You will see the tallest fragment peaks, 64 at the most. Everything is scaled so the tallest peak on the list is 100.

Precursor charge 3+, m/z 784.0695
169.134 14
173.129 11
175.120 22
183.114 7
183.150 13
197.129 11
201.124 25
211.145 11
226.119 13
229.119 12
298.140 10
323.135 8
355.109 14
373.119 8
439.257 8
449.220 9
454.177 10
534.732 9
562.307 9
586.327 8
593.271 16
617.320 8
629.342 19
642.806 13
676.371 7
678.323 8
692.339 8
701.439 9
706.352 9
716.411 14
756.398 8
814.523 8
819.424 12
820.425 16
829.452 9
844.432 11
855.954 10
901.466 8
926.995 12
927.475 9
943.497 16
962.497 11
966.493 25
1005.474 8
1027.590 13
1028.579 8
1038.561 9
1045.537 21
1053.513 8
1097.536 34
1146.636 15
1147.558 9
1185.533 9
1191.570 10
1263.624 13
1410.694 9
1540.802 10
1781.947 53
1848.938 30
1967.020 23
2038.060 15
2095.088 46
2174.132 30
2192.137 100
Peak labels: 2192.14 [y21], 1781.95 [y16], 2095.09 [y20], 2174.13 [y21-H2O], 201.12 [y2-NH3], 1967.02 [y18], 1146.64 [y10], 2038.06 [y19], 226.12 [internal APG], 927.00 [y17++], 855.95 [y15++], 1540.80 [y13], 449.22 [y4], 562.31 [y5]
Candidate: SAPGANAAAVAEH[Carbamidomethyl]TWALILAC[Carbamidomethyl]AK, 55%; else SAPGANAAAVAE[Carbamidomethyl]HTWALILAC[Carbamidomethyl]AK, 15%
Too few site-determining ions to place the modification firmly.
Precursor neutral mass: 2349.187 Da

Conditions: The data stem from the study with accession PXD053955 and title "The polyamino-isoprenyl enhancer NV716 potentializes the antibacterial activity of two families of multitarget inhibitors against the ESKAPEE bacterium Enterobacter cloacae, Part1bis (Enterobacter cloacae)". The sample derives from Enterobacter cloacae. Sample details: strain: ATCC 23355; material: cell lysate; extract: streptavidin enrichment of click-labelled proteins. Digestion was done with trypsin. MS instrument: Q Exactive Plus. The peak lists were processed by MaxQuant, which moves fragments of known charge to their 1+ m/z.